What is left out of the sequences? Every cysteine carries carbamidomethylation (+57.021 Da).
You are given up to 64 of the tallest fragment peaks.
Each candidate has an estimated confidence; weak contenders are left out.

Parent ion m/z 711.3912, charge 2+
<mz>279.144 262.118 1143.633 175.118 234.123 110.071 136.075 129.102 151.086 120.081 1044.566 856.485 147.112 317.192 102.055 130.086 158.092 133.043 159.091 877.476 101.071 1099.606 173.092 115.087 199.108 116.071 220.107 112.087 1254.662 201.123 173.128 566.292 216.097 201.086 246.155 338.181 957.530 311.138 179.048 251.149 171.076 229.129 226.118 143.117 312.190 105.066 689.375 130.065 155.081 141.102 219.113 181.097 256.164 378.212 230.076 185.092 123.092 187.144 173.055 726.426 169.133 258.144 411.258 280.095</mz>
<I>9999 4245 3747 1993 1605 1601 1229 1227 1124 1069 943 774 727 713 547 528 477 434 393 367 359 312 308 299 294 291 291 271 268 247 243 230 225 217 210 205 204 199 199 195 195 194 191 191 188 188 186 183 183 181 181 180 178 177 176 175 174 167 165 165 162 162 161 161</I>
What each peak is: nothing assigned
Leading candidate: no confident match

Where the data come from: Species: Rattus norvegicus. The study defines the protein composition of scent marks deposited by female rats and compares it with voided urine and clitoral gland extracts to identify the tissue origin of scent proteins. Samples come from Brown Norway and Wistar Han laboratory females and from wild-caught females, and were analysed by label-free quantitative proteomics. The sample: method: nanoLC-MS/MS, data-dependent acquisition, label-free. The digest was prepared with trypsin.